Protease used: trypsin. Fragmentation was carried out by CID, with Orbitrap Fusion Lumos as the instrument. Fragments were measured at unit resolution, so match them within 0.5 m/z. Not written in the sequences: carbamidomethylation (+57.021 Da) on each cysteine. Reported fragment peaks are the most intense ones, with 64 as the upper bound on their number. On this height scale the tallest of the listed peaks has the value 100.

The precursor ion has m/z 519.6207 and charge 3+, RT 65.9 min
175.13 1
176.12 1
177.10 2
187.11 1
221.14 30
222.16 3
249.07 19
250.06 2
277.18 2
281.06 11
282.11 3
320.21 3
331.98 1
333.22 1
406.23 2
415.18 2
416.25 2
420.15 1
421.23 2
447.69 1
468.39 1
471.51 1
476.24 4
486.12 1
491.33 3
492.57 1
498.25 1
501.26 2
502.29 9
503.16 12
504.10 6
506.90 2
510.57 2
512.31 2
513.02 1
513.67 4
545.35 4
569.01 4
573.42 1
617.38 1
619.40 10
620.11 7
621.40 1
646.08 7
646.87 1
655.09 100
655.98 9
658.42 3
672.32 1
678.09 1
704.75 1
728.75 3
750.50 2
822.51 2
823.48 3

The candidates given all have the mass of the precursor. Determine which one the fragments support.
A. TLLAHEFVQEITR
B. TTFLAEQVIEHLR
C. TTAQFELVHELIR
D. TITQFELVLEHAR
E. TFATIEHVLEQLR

Answer: E
Ion matches (b and y): 6 for A, 6 for B, 3 for C, 6 for D and 14 for E.

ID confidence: 99%
Assignments: [(221.14, "a2"), (249.07, "b2"), (320.21, "b3"), (421.23, "b4"), (503.16, "y8-H2O++"), (513.67, "precursor-H2O+++"), (545.35, "y4"), (569.01, "y9++"), (619.40, "y10++"), (646.08, "y11-H2O++"), (655.09, "y11++"), (658.42, "y5")]